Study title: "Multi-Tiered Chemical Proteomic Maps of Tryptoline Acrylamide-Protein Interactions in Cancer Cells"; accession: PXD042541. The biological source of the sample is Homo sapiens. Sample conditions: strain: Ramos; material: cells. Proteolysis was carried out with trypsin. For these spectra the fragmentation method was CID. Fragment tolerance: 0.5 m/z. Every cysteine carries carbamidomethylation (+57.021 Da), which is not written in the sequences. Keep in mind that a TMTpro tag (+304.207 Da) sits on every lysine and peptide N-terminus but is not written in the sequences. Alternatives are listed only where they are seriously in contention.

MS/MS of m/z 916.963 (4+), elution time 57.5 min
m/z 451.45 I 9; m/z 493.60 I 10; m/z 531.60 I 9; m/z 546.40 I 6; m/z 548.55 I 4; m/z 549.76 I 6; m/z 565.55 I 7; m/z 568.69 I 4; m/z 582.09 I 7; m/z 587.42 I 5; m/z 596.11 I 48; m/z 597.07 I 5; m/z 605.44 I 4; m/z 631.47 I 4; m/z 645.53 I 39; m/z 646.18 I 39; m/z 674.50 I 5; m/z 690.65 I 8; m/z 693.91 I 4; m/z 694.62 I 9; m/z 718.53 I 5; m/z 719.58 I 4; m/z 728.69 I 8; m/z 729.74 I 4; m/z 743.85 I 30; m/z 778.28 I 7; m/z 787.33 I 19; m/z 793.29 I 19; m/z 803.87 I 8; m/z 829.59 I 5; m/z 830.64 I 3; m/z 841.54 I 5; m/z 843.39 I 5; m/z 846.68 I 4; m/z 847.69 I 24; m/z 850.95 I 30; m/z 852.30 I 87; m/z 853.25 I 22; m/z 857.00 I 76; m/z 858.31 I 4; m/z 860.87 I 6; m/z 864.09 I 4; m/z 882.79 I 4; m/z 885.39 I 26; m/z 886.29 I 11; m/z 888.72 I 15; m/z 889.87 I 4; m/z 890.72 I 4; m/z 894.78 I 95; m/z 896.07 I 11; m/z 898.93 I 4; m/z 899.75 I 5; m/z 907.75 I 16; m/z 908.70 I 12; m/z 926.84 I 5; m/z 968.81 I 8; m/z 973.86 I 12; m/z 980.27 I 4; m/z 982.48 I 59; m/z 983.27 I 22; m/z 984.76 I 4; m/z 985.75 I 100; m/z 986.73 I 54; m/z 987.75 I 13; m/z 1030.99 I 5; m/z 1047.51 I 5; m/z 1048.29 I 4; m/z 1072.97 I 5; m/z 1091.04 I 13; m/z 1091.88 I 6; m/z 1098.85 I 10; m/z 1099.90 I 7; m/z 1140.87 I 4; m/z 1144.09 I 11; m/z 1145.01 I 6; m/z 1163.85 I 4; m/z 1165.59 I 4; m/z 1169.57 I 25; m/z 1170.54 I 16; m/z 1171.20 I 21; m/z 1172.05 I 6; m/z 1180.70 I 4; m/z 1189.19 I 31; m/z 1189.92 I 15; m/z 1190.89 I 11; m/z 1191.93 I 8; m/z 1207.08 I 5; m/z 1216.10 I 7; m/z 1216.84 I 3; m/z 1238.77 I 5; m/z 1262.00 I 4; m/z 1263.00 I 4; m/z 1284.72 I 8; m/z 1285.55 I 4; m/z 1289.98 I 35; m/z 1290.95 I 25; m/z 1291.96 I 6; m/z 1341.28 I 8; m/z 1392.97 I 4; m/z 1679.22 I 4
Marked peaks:
| m/z | ion |
|---|---|
| 451.45 | y1 +K |
| 565.55 | y2 +N |
| 728.69 | y3 +Y |
| 888.72 | y4 +C |
| 985.75 | y5 +P |
| 493.60 | y5(2+) |
| 1098.85 | y6 +L |
| 803.87 | y11(2+) |
| 1047.51 | y15(2+) |
| 596.11 | b8(2+) |
| 1289.98 | b9 +V |
| 743.85 | b11(2+) +PV |
| 787.33 | b12(2+) +S |
| 860.87 | b13(2+) +F |
| 982.48 | b15(2+) +DQ |
| 531.60 | b7(2+) or b2-NH3 |
| 645.53 | b3 or b9(2+) |
| 852.30 | y12(2+) or b13-NH3(2+) |
| 729.74 | y3 M+1 |
| 889.87 | y4 M+1 |
| 986.73 | y5 M+1 |
| 1099.90 | y6 M+1 |
| 1290.95 | b9 M+1 |
Proposed peptide: SRPSEAEEVPVSFDQPPEGSHLPCYNK
Match confidence: 0.99
Close rivals: none close
Intensity explained: 42% | Cleavages seen: 13 of 26 | Protein: CapZ-interacting protein (RCSD1, Q6JBY9) | Precursor neutral mass: 3663.823 Da | Residues whose order the peaks leave open: S1-E8, P10-V11, D14-Q15, P17-H21